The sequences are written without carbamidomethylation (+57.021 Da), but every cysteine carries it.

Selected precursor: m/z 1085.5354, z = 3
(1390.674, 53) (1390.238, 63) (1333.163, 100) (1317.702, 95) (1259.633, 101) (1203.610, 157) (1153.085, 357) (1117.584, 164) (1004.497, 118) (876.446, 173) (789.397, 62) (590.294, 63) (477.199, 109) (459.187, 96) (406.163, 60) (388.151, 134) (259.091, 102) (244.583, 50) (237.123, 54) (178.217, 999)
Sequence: EEFAIMQTPAGELYDK[GG]SIIQSAQQDSIK, 90%
Calculated monoisotopic mass: 3253.5813 Da
Explained intensity: 58%
Bond coverage: 12 of 27
Protein match: Stalled ribosome sensor GCN1 (GCN1, Q92616)
Protein positions: 761-788
Taxon: Homo sapiens
Measured neutral mass: 3253.584 Da
Annotated peaks:
mz,ion
259.091,b2
388.151,b3-H2O
406.163,b3
459.187,b4-H2O
477.199,b4
590.294,b5
789.397,y7
876.446,y8
1004.497,y9
1117.584,y10
1153.085,y20^2
1203.610,y21^2
1317.702,y12
1333.163,b23^2

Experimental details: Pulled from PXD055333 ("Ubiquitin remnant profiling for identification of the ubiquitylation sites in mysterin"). Sample from Homo sapiens. Proteolysis was carried out with trypsin. Instrument = Orbitrap Fusion Lumos; fragmentation = HCD.